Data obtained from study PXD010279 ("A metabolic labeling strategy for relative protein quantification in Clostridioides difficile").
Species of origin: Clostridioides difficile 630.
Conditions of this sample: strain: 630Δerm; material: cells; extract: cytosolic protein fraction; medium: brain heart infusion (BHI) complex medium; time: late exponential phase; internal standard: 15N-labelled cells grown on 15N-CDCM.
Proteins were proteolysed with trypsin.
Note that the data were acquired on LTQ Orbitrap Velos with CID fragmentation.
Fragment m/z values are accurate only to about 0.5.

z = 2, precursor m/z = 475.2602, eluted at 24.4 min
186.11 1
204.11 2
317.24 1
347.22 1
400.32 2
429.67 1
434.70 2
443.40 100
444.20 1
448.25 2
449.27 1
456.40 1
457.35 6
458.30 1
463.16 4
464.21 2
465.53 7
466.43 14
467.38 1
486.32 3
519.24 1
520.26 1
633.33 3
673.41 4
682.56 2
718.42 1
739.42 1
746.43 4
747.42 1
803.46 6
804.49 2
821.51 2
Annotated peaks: 466.43 p-H2O++, 803.46 b7, 746.43 b6, 633.33 b5, 486.32 b4, 804.49 b7 M+1, 204.11 y2, 747.42 b6 M+1, 317.24 y3
Likeliest peptide: RLSEM[Oxidation]LGK
How sure: 0.90
Modifications: oxidation on M5
Share of listed intensity explained: 20%
Cleavages seen: 4 of 7
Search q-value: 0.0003
Species: Clostridioides difficile
Precursor neutral mass: 948.506 Da
Residues whose order the peaks leave open: R1-E4